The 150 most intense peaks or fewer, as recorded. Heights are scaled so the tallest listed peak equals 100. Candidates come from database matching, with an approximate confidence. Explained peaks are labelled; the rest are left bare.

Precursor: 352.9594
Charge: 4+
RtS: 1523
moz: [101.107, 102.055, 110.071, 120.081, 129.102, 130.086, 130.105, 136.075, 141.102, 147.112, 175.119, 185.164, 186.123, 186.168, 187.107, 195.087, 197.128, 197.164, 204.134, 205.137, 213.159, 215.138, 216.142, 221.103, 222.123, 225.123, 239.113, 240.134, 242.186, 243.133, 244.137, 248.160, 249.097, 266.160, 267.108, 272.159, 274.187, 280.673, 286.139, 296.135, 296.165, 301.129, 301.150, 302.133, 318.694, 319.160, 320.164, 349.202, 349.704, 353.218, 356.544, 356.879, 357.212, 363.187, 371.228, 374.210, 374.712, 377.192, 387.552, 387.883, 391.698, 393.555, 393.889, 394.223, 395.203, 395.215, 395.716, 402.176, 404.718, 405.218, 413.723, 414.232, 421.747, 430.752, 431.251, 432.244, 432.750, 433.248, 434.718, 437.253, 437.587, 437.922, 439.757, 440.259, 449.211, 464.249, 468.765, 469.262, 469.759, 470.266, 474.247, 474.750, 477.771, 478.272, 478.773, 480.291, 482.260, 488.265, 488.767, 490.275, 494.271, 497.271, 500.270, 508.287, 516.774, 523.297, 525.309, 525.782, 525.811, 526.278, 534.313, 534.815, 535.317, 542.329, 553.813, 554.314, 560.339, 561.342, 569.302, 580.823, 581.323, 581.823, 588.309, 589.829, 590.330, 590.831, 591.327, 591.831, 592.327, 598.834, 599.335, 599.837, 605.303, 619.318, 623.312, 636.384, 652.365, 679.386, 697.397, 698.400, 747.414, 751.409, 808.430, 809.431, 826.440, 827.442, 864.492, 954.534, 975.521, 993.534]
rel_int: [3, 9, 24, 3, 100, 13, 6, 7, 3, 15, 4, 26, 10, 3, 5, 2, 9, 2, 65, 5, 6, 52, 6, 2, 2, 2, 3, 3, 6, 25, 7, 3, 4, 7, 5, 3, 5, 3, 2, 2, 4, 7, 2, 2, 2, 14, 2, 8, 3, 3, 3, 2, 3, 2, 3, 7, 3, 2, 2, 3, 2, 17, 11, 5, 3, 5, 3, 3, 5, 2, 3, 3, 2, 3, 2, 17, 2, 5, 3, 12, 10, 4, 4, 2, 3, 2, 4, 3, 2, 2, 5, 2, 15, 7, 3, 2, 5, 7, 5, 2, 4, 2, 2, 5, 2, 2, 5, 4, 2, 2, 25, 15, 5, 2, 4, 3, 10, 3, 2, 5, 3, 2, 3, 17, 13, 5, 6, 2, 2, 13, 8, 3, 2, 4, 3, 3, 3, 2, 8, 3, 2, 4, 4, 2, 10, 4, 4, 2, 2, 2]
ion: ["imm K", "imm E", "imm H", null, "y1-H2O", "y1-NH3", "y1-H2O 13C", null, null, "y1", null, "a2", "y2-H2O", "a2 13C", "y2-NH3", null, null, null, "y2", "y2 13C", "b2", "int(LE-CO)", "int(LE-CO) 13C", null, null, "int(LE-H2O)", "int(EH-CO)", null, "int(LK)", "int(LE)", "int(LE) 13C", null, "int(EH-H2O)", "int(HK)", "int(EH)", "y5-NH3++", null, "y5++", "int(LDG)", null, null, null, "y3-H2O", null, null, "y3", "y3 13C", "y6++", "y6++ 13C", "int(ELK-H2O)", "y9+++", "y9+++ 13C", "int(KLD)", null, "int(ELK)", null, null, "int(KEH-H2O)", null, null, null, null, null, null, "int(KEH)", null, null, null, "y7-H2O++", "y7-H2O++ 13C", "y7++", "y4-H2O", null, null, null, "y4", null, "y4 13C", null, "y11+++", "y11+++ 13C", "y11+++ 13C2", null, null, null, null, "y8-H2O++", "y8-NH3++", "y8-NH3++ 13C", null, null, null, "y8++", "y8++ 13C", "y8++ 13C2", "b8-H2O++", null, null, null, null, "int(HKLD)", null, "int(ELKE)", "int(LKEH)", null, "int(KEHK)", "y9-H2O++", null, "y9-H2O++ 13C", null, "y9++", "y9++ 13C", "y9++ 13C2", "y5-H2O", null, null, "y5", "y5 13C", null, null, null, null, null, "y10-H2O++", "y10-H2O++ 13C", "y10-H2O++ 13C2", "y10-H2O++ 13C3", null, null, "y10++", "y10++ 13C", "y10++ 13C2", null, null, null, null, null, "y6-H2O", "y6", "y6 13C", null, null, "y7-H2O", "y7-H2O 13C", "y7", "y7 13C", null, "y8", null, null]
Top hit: VLELKEHKLDGK (0.99)
Mods: none
Molecular formula: C63H109N17O19
Precursor error: -0.0 ppm
Share of listed intensity explained: 76%
Backbone bonds with an ion: 11 of 11
Protein's organism: Homo sapiens

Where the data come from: The sample was taken from Homo sapiens. Experimental condition: method: strong cation exchange fractionation; extract: strong cation exchange peptide fraction; fraction: SCX fraction X. Enzyme: trypsin. MS2 fragmentation method: HCD.